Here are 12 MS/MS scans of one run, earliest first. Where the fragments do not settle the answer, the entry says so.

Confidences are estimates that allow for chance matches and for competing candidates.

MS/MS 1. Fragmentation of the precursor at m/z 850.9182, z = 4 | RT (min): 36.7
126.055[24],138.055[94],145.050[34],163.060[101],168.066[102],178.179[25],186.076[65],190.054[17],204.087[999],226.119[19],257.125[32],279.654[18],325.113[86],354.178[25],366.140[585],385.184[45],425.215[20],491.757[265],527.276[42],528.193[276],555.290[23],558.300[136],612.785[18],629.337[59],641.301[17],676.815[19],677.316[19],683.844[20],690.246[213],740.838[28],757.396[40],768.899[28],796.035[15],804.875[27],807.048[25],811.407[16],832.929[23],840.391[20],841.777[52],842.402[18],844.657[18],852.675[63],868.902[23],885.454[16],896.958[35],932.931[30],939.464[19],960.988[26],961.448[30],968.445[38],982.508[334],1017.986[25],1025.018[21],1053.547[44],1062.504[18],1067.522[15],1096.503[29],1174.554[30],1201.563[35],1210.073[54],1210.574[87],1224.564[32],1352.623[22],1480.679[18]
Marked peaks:
y5	558.30
y5++	279.65
y6	629.34
y7	757.40
y8	885.45
y9	982.51
y9++	491.76
y10	1053.55
y10++	527.28
y13++	683.84
y15++	768.90
y16++	832.93
y17++	896.96
y18++	960.99
y19++	1025.02
b2	226.12
b3	354.18
b7	840.39
b8	968.45
b9	1096.50
b10	1224.56
b11	1352.62
b12	1480.68
QQQ internal	385.18
QQAP internal	425.22
Plausible peptides:
  QPQTQQQ[+0.9840]QQQQQQQQGLGQQAPQQAPSQAR 0.30
  QPQTQQ[+0.9840]QQQQQQQQQGLGQQAPQQAPSQAR 0.30
  QPQTQ[+0.9840]QQQQQQQQQQGLGQQAPQQAPSQAR 0.25
  PQQTQQ[+0.9840]QQQQQQQQQGLGQQAPQQAPSQAR 0.05

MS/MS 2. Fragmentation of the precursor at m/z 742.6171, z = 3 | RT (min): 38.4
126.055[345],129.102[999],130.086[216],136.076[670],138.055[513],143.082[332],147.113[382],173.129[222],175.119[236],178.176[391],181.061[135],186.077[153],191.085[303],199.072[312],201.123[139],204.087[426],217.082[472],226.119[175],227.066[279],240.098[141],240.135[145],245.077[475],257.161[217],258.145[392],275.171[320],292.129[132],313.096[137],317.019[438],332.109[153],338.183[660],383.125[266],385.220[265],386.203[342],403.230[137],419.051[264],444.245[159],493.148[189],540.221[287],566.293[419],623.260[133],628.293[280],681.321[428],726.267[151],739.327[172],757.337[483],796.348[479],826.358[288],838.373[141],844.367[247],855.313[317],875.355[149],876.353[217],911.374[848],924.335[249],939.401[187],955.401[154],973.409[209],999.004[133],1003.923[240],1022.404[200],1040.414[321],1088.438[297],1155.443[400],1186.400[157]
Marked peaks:
y1	147.11
y2	275.17
y3	403.23
y4	566.29
y5	681.32
y6	796.35
y7	911.37
y8	1040.41
y9	1155.44
b4	444.25
b6	726.27
b7	855.31
y1-H2O	129.10
y1-NH3	130.09
y2-H2O	257.16
y2-NH3	258.15
y3-H2O	385.22
y3-NH3	386.20
y8-H2O	1022.40
b6-H3PO4	628.29
b7-H3PO4	757.34
b8-H3PO4	844.37
b8-H2O	924.34
b9-H3PO4	973.41
b10-H3PO4	1088.44
SL-CO internal	173.13
ES-H2O internal	199.07
SL internal	201.12
ES internal	217.08
DE-H2O internal	227.07
DE internal	245.08
YQ internal	292.13
DES internal	332.11
immonium Y	136.08
Plausible peptides:
  KSLDS[+79.9663]DESEDEDDDYQQK 0.90
  KS[+79.9663]LDSDESEDEDDDYQQK 0.05
Precursor error: +5.6 ppm

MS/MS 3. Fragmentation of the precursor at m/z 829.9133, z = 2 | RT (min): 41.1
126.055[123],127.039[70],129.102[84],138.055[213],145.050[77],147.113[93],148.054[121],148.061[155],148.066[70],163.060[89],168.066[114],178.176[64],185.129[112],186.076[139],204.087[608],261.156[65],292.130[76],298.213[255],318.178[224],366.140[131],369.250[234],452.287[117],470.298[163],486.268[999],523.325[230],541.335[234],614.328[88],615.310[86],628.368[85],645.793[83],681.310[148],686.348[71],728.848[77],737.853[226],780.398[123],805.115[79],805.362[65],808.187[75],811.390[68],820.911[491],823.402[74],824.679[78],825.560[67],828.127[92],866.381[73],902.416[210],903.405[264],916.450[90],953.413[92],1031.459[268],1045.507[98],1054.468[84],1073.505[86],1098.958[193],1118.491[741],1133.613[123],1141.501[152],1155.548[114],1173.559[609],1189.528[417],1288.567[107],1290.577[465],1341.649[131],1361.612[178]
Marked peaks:
y1	147.11
y2	261.16
y3	318.18
y5	486.27
y6	615.31
y8	903.41
y9	1031.46
y10	1118.49
y11	1189.53
y12	1290.58
y12++	645.79
y13	1361.61
y13++	681.31
y14++	737.85
b2	185.13
b3	298.21
b4	369.25
b5	470.30
b6	541.34
b7	628.37
b9	916.45
b11	1173.56
b13	1341.65
y1-H2O	129.10
y14-H2O++	728.85
b5-H2O	452.29
b6-H2O	523.33
b11-H2O	1155.55
p-H2O++	820.91
Plausible peptides:
  ALLATASQC[+57.0215]QQ[+0.9840]PAGNK 0.35
  ALLATASQ[+0.9840]C[+57.0215]QQPAGNK 0.35
  ALLATASQC[+57.0215]Q[+0.9840]QPAGNK 0.30

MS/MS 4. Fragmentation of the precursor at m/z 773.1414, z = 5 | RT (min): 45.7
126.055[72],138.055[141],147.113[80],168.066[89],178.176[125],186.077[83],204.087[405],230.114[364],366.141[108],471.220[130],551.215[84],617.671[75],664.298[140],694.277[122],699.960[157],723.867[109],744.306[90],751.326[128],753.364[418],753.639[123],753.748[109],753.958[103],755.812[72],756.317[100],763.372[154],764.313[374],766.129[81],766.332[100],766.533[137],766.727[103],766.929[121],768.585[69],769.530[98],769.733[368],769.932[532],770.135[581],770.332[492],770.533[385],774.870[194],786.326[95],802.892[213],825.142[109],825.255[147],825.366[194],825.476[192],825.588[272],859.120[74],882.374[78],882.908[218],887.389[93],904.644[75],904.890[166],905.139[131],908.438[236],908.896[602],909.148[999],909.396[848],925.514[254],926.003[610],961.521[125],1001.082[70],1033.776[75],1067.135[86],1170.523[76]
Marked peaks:
y1	147.11
y4	551.22
y5	664.30
y6	763.37
y13++	753.36
y14++	802.89
y15++	882.91
b2	230.11
b17+++	699.96
b19+++	786.33
b26+++	1033.78
p-H2O^5	769.53
p-NH3^5	769.73
p-NH3^5 M+1	769.93
p-NH3^5 M+2	770.14
p-NH3^5 M+3	770.33
Plausible peptides:
  TQSIY[+79.9663]DDKNHRESNSNQC[+57.0215]VYAAHNSVVIDEC[+57.0215]K 0.35
  TQS[+79.9663]IYDDKNHRESNSNQC[+57.0215]VYAAHNSVVIDEC[+57.0215]K 0.25
  T[+79.9663]QSIYDDKNHRESNSNQC[+57.0215]VYAAHNSVVIDEC[+57.0215]K 0.05
  TQSIYDDKNHRES[+79.9663]NSNQC[+57.0215]VYAAHNSVVIDEC[+57.0215]K 0.05
  another sequence or form 0.30

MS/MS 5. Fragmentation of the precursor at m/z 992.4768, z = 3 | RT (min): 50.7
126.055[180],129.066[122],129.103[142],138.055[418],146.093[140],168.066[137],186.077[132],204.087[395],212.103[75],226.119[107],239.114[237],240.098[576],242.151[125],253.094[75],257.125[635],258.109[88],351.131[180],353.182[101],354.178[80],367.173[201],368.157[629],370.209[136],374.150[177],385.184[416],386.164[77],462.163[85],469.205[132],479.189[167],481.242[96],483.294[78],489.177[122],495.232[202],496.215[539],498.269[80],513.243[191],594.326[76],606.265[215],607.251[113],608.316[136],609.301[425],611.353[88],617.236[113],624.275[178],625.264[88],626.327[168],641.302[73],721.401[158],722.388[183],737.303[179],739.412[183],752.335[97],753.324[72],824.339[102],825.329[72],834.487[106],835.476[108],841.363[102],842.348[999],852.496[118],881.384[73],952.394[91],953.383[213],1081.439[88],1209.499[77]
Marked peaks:
y3	374.15
y4	489.18
y5	617.24
y7	842.35
b2	257.13
b3	385.18
b4	513.24
b5	626.33
b6	739.41
b7	852.50
y7-H2O	824.34
y7-NH3	825.33
y8-H2O	952.39
y8-NH3	953.38
y9-NH3	1081.44
y10-NH3	1209.50
b2-H2O	239.11
b2-NH3	240.10
b3-H2O	367.17
b3-NH3	368.16
b4-H2O	495.23
b4-NH3	496.22
b5-H2O	608.32
b5-NH3	609.30
b6-H2O	721.40
b6-NH3	722.39
b7-H2O	834.49
b7-NH3	835.48
QP internal	226.12
QL internal	242.15
N[+0.9840]H internal	253.09
QQ[+0.9840] internal	258.11
QQP internal	354.18
QQL internal	370.21
PQQN[+0.9840] internal	469.21
QQLL internal	483.29
QQQL internal	498.27
PQQN[+0.9840]H internal	606.27
PQQN[+0.9840]HM internal	737.30
Plausible peptides:
  QQQQLLIQQQQQQ[+0.9840]QQQQPQQN[+0.9840]HMS 0.10
  QQQQLLIQQQQQ[+0.9840]QQQQQPQQN[+0.9840]HMS 0.10
  QQQQLLIQQ[+0.9840]QQQQQQQQPQQN[+0.9840]HMS 0.10
  QQQQLLIQQQQQQQ[+0.9840]QQQPQQN[+0.9840]HMS 0.10
  another sequence or form 0.60

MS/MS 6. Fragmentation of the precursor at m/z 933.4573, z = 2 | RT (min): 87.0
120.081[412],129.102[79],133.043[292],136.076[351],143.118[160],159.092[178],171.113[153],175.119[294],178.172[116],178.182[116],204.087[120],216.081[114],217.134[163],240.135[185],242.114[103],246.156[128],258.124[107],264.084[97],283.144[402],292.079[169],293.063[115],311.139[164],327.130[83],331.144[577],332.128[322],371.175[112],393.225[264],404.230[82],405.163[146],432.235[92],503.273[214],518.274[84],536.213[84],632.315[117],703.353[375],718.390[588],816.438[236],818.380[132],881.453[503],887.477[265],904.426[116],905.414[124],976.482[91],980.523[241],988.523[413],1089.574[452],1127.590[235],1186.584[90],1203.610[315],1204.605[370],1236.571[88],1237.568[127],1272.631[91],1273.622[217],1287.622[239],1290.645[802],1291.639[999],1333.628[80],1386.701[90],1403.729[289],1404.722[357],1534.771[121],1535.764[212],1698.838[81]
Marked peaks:
y1	175.12
y2	246.16
y3	432.24
y4	503.27
y5	632.32
y6	703.35
y7	816.44
y8	887.48
y9	988.52
y10	1089.57
y11	1203.61
y12	1290.65
y13	1403.73
y14	1534.77
b2	171.11
b3	331.14
y11-NH3	1186.58
y12-H2O	1272.63
y12-NH3	1273.62
y13-NH3	1386.70
a2	143.12
C[+57.0215]ML internal	405.16
immonium C(cam)	133.04
immonium W	159.09
y11 M+1	1204.61
y12 M+1	1291.64
y13 M+1	1404.72
y14 M+1	1535.76
Plausible peptides:
  AVC[+57.0215]MLSNTTAIAEAWAR via the M+1 peak 0.90

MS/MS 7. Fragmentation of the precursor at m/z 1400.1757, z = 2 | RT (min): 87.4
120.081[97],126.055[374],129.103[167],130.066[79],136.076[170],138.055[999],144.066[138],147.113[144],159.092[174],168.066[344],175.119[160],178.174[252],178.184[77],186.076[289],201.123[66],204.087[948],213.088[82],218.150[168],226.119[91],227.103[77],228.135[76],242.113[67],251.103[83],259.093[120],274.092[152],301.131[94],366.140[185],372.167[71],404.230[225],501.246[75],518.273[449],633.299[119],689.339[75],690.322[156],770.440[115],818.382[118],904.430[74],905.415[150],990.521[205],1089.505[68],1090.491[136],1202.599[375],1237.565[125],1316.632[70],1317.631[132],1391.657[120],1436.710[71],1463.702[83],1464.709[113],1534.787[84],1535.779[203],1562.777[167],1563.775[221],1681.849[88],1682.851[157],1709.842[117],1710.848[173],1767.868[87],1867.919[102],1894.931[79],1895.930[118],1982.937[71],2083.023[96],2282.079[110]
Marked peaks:
y1	147.11
y2	218.15
y3	404.23
y4	518.27
y5	633.30
y6	690.32
y8	818.38
y9	905.42
y11	1090.49
y12	1237.57
b3	242.11
b9	990.52
b11	1202.60
b12	1316.63
b13	1463.70
b14	1562.78
b15	1709.84
b17	1894.93
b22	2282.08
y1-H2O	129.10
y2-NH3	201.12
y4-NH3	501.25
a14	1534.79
a15	1681.85
p-NH3++	1391.66
NWA internal	372.17
immonium F	120.08
immonium W	159.09
b13 M+1	1464.71
b14 M+1	1563.78
a15 M+1	1682.85
b15 M+1	1710.85
b17 M+1	1895.93
Plausible peptides:
  SGPFGQIFRPDNFVFGQSGAGN[+0.9840]NWAK 0.99
Precursor error: +6.0 ppm

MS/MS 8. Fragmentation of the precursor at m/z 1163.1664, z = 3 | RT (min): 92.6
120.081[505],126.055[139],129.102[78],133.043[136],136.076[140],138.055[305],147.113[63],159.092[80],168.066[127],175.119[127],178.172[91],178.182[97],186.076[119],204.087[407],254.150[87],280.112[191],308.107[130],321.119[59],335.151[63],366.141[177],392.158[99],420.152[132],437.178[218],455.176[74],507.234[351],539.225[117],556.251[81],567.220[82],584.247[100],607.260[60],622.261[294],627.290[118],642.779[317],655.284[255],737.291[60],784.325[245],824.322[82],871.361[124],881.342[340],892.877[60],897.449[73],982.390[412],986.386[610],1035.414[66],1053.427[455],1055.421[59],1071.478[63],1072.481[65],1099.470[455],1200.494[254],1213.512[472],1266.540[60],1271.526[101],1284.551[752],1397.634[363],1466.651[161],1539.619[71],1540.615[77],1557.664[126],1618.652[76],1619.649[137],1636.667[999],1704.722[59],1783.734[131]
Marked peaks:
y1	175.12
y2	335.15
y4	507.23
y5	622.26
y6	737.29
y7	824.32
y8	881.34
y9	982.39
y10	1053.43
y11	1200.49
y12	1271.53
y10-H2O	1035.41
b6-H3PO4	655.28
C[+57.0215]FF internal	455.18
immonium F	120.08
immonium C(cam)	133.04
Plausible peptides:
  T[+79.9663]FTGHESDINAIC[+57.0215]FFPKGNAFATGSDDATC[+57.0215]R 0.75
  TFT[+79.9663]GHESDINAIC[+57.0215]FFPKGNAFATGSDDATC[+57.0215]R 0.10
  TFTGHES[+79.9663]DINAIC[+57.0215]FFPKGNAFATGSDDATC[+57.0215]R 0.05

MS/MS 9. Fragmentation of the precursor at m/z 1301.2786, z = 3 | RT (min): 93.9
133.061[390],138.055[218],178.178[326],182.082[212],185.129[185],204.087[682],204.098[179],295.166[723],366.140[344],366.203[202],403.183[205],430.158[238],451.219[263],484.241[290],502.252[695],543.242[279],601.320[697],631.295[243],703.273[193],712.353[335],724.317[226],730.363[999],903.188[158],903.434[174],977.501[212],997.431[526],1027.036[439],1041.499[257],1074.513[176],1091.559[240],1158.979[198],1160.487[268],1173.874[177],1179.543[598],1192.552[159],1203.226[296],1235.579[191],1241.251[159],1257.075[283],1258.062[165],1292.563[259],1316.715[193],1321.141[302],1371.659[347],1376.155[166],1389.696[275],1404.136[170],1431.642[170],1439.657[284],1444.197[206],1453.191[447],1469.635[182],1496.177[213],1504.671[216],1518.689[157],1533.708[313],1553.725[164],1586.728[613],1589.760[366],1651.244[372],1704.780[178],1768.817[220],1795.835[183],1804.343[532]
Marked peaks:
y1	182.08
y2	295.17
y3	366.20
y6	724.32
y8	997.43
y9	1160.49
y21++	1257.08
y27++	1586.73
y28++	1651.24
b4	403.18
b5	502.25
b6	601.32
b7	730.36
b13	1389.70
b18++	977.50
b19++	1027.04
b20++	1091.56
b24++	1321.14
b25++	1371.66
b26++	1453.19
b28++	1589.76
b31++	1768.82
b5-H2O	484.24
b7-H2O	712.35
b26-H2O++	1444.20
AL internal	185.13
DNEA internal	430.16
Plausible peptides:
  VSDTVVEPYNATLSVHQLVENTDETYC[+57.0215]IDNEALY 0.90
Precursor error: +6.5 ppm; Termini: one end was not made by the enzyme

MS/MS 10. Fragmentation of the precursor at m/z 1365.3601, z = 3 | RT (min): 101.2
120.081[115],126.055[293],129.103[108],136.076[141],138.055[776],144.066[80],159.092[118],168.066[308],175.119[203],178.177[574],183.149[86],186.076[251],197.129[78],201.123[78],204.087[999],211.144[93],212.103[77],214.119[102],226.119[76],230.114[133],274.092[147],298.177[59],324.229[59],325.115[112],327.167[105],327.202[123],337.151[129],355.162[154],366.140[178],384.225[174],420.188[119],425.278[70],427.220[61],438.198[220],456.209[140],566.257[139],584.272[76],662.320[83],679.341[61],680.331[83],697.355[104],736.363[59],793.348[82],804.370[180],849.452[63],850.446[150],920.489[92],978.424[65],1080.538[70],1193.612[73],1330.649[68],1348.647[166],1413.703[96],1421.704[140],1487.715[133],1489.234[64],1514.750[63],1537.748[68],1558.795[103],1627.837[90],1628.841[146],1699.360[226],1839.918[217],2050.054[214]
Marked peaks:
y1	175.12
y7	850.45
y9	1080.54
y10	1193.61
y12	1413.70
y13	1514.75
y14	1627.84
y16	1839.92
y18	2050.05
y25++	1421.70
y27++	1537.75
y30++	1699.36
b4	355.16
b5	456.21
b6	584.27
b7	697.36
b4-H2O	337.15
b5-H2O	438.20
b6-H2O	566.26
b7-H2O	679.34
b7-NH3	680.33
a4	327.17
IPI internal	324.23
PILT internal	425.28
PDLT internal	427.22
immonium Y	136.08
y14 M+1	1628.84
Plausible peptides:
  N[-17.0265]GSITQIPILTMPNDDITHPIPDLTGYITEGQIYVDR 0.35
  another sequence or form 0.65

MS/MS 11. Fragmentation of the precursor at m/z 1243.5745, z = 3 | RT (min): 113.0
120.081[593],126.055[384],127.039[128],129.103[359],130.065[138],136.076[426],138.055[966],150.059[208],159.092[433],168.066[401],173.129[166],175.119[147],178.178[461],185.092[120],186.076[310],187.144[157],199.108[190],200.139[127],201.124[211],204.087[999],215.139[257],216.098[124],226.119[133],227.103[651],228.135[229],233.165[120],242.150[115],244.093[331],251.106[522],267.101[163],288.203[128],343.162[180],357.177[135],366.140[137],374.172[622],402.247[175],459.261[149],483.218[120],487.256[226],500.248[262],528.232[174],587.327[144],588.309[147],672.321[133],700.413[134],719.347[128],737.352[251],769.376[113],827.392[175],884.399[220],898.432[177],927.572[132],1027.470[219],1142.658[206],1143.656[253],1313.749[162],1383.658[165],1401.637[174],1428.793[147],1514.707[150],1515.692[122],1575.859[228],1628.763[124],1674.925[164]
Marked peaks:
y1	150.06
y15	1628.76
b2	201.12
b5	500.25
b8	827.39
b9	898.43
b10	1027.47
b13	1383.66
b5-NH3	483.22
a2	173.13
immonium F	120.08
Plausible peptides:
  SLGQNPTEAELQDM[+15.9949]VGEVDADGSGTIDFPEFLSLM 0.55
  another sequence or form 0.45

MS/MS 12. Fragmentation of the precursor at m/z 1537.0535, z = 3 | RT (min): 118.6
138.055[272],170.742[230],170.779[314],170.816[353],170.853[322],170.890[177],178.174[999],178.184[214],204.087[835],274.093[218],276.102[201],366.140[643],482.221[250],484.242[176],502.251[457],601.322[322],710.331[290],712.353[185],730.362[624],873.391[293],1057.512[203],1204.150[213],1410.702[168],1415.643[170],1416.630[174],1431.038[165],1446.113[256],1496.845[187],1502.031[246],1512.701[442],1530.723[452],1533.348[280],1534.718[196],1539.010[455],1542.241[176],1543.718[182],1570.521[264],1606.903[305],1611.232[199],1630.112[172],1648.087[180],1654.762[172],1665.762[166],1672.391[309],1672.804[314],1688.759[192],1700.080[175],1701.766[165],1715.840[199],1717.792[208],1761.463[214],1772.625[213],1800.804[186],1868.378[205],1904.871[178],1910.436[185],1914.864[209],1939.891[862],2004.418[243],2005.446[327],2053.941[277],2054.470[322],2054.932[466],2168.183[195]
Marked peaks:
y3	482.22
y5	710.33
y6	873.39
y8	1057.51
y11	1415.64
y13	1688.76
y32++	1939.89
y33++	2004.42
y34++	2053.94
b5	502.25
b6	601.32
b7	730.36
b29++	1654.76
b33++	1868.38
y30-H2O++	1800.80
b5-H2O	484.24
b7-H2O	712.35
b36-H2O++	2054.93
p-H2O+++	1530.72
Plausible peptides:
  VSDTVVEPYNATLSIHQ[+0.9840]LVENTDETYC[+57.0215]IDNEALYDIC[+57.0215]FR via the M+1 peak 0.75
  VSDTVVEPYNATLSIHQLVENTDETYC[+57.0215]IDN[+0.9840]EALYDIC[+57.0215]FR via the M+1 peak 0.15

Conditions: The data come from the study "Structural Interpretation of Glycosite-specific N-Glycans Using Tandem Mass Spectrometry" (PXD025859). Digest: trypsin. Instrument and fragmentation method: Orbitrap Fusion Lumos, HCD.